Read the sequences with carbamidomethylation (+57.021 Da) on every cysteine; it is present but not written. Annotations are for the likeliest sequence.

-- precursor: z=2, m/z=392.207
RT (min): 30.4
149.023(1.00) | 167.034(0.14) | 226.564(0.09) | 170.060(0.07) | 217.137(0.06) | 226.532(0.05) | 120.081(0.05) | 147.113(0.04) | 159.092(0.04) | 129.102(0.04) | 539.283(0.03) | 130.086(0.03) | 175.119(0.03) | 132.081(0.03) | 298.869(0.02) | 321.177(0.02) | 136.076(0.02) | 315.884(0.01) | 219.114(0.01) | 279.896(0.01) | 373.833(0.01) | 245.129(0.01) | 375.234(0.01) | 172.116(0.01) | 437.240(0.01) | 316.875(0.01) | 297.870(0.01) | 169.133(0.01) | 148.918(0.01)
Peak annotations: [(120.08, "imm(F)"), (129.10, "y1-18"), (130.09, "y1-17"), (147.11, "y1"), (217.14, "a2"), (245.13, "b2"), (321.18, "y3"), (539.28, "y5")]
Shortlist:
1. MLFASSK (85%)
2. something else (15%)
Backbone bonds with an ion: 3 of 6 | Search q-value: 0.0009 | Measured neutral mass: 782.399 Da | Order not fixed by the main ion series: M1-L2, F3-A4

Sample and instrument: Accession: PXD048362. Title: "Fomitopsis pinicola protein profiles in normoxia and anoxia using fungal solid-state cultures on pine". Sample from Fomitopsis pinicola. Cleavage enzyme: trypsin. Instrument used: Orbitrap Exploris 480.